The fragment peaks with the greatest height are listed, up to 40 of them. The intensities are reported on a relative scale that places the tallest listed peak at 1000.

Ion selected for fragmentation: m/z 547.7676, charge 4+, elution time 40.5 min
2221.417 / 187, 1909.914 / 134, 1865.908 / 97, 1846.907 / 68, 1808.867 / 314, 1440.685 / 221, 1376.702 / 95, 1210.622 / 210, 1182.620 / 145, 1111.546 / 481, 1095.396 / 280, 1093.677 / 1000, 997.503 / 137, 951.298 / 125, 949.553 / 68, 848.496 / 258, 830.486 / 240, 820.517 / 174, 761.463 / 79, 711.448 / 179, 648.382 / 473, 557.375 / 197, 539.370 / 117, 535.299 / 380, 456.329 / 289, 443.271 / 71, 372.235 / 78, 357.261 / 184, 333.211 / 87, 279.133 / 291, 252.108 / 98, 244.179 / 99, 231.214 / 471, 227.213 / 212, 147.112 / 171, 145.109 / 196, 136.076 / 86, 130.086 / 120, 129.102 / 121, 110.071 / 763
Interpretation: (itraq4)-VLVTPGHC(mmts)NVM(ox)TVHNTPY (prob. 98%)
Formula: C92[13C]3H150N25[15N]O27S3; Theoretical neutral mass: 2187.0397 Da; Precursor error: +0.7 ppm; Intensity explained: 46%; Bond coverage: 10 of 17; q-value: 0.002; Precursor neutral mass: 2187.041 Da; Order taken from the database: P5-G6, H7-C8, M11-N15, P17-Y18
Marked peaks:
2221.417 / 187 (none), 1909.914 / 134 (b16), 1865.908 / 97 (none), 1846.907 / 68 (none), 1808.867 / 314 (b15), 1440.685 / 221 (b12-H2O), 1376.702 / 95 (none), 1210.622 / 210 (b10), 1182.620 / 145 (a10), 1111.546 / 481 (b9), 1095.396 / 280 (none), 1093.677 / 1000 (none), 997.503 / 137 (b8), 951.298 / 125 (none), 949.553 / 68 (none), 848.496 / 258 (none), 830.486 / 240 (none), 820.517 / 174 (none), 761.463 / 79 (none), 711.448 / 179 (b6), 648.382 / 473 (none), 557.375 / 197 (b4), 539.370 / 117 (b4-H2O), 535.299 / 380 (none), 456.329 / 289 (b3), 443.271 / 71 (none), 372.235 / 78 (none), 357.261 / 184 (b2), 333.211 / 87 (none), 279.133 / 291 (y2), 252.108 / 98 (internal-HN), 244.179 / 99 (b1), 231.214 / 471 (none), 227.213 / 212 (none), 147.112 / 171 (none), 145.109 / 196 (intact tag), 136.076 / 86 (Imm-Y), 130.086 / 120 (none), 129.102 / 121 (none), 110.071 / 763 (Imm-H)

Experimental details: Species in the dataset: Triticum aestivum and Triticum turgidum subsp. durum. Sample details: material: wholemeal flour (grain); extract: total extractable protein (50% 1-propanol, Tris-HCl, DTT), tryptic peptides; itraq mix: control cultivar (114, 116) and ATI-silenced line (115, 117). The digestion used trypsin. Mass spectrometer used: Q Exactive HF.